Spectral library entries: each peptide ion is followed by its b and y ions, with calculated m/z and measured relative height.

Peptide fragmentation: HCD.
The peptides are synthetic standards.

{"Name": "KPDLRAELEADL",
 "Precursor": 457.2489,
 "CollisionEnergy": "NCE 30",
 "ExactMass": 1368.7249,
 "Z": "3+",
 "data": [[132.102,43.97,"y1+"],[226.155,4.81,"b2+"],[247.129,12.55,"y2+"],[318.166,0.76,"y3+"],[341.182,3.54,"b3+"],[405.727,4.43,"b7++"],[454.266,1.24,"b4+"],[462.269,11.77,"b8++"],[526.790,39.92,"b9++"],[562.309,37.43,"b10++"],[619.822,100.00,"b11++"],[810.447,1.44,"b7+"],[923.531,1.23,"b8+"],[1052.573,1.86,"b9+"]]}

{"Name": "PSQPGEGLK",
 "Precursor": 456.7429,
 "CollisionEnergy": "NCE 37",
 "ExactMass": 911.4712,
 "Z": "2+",
 "data": [[147.113,26.81,"y1+"],[185.092,14.83,"b2+"],[260.197,3.37,"y2+"],[300.671,2.11,"y6++"],[313.151,6.41,"b3+"],[317.218,19.19,"y3+"],[446.261,5.18,"y4+"],[503.282,13.54,"y5+"],[600.335,100.00,"y6+"],[653.289,2.61,"b7+"],[815.426,26.86,"y8+"]]}

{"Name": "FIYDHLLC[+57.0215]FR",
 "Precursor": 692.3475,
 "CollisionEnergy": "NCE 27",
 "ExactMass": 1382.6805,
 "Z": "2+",
 "data": [[175.119,5.13,"y1+"],[261.160,30.37,"b2+"],[322.187,4.81,"y2+"],[423.226,28.03,"y6++"],[424.223,3.02,"b3+"],[480.740,14.48,"y7++"],[482.218,18.37,"y3+"],[539.250,5.55,"b4+"],[562.271,100.00,"y8++"],[595.302,35.11,"y4+"],[618.813,23.06,"y9++"],[676.309,12.02,"b5+"],[708.386,32.25,"y5+"],[789.393,14.12,"b6+"],[845.445,33.50,"y6+"],[902.477,6.37,"b7+"],[960.472,27.73,"y7+"],[1062.508,3.00,"b8+"],[1123.535,54.93,"y8+"],[1209.576,1.59,"b9+"],[1236.619,1.33,"y9+"]]}